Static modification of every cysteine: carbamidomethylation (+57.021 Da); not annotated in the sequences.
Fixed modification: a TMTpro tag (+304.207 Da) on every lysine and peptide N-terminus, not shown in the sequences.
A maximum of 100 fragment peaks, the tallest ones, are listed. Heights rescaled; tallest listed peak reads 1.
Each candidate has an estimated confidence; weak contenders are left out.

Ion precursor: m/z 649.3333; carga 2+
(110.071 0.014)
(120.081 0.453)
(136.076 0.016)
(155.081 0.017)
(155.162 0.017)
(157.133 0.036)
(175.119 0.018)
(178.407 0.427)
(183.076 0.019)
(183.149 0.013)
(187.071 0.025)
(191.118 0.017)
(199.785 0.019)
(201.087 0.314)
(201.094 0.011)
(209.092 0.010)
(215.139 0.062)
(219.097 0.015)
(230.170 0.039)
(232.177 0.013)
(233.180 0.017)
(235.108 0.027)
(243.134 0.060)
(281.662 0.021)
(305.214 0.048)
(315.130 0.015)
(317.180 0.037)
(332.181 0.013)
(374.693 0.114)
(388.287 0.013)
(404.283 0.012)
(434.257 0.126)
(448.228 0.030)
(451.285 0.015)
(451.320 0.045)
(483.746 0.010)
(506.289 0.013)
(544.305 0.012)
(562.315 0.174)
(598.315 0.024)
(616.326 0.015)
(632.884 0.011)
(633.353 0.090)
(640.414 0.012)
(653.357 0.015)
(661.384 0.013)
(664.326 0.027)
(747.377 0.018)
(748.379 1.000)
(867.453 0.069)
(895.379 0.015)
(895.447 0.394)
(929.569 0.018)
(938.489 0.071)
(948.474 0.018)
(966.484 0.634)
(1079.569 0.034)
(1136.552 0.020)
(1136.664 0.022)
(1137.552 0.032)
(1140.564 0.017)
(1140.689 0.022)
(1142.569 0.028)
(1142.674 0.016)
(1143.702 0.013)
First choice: EQADFAIEA
ID confidence: medium, 80%
Close rivals: EQADFALEA, very low, 15%
The sequence fits with Ile and with Leu.
Fragment ions (first sequence): {"120.081": "imm(F)", "187.071": "int AD", "201.087": "y2-H2O", "215.139": "int IE-CO", "219.097": "y2", "243.134": "int IE", "305.214": "intact tag", "315.130": "int QAD", "332.181": "y3", "434.257": "b1", "544.305": "b2-H2O", "562.315": "b2", "616.326": "b3-NH3", "633.353": "b3", "748.379": "b4", "867.453": "a5", "895.447": "b5", "938.489": "a6", "948.474": "b6-H2O", "966.484": "b6", "1079.569": "b7"}

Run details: Source species: Homo sapiens. The proteins underwent trypsin digestion. Note that the data were acquired on Orbitrap Fusion Lumos with HCD fragmentation.